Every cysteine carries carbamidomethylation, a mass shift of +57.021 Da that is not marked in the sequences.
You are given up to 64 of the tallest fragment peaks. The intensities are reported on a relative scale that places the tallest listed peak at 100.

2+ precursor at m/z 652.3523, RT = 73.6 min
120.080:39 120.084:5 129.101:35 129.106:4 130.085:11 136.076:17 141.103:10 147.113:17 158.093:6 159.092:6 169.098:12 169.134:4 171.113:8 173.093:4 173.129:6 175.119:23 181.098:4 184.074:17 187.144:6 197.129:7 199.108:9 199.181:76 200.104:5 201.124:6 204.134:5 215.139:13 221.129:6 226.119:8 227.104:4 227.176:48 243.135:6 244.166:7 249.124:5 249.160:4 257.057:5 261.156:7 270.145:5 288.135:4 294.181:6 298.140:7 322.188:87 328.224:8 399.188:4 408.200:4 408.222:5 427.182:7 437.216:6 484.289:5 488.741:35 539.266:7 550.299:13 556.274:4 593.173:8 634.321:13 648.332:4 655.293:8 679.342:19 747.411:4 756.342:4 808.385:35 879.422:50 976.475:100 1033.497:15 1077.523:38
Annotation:
175.119	y(1)
322.188	y(2)
437.216	y(3)
550.299	y(4)
679.342	y(5)
808.385	y(6)
879.422	y(7)
976.475	y(8)
488.741	y(8)^2
1077.523	y(9)
539.266	y(9)^2
227.176	b(2)
328.224	b(3)
158.093	y(1)-17
199.181	a(2)
141.103	int(PA-28)
169.098	int(PA)
171.113	int(TP-28)
181.098	int(TP-18)
187.144	int(IT-28)
197.129	int(IT-18)
199.108	int(TP)
215.139	int(IT)
243.135	int(EL)
270.145	int(TPA)
298.140	int(PAE)
399.188	int(TPAE)
427.182	int(PAEE)
655.293	int(PAEELD)
120.080	immonium F
Rank 1: LITPAEELDFR
Estimated probability: 99%
Alternative assignments: none close
Calculated mass: 1302.6820 Da; Bonds covered: 9 of 10; Source protein: Protein diaphanous homolog 1 (DIAPH1, O60610); Position in protein: 321-331; Protein's organism: Homo sapiens; Order not fixed by the main ion series: none

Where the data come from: This sample is of Homo sapiens origin. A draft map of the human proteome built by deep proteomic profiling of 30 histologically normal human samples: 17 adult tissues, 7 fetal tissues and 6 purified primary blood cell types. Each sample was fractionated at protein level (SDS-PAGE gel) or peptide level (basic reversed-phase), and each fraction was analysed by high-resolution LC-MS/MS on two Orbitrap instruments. Precursors were fragmented using HCD.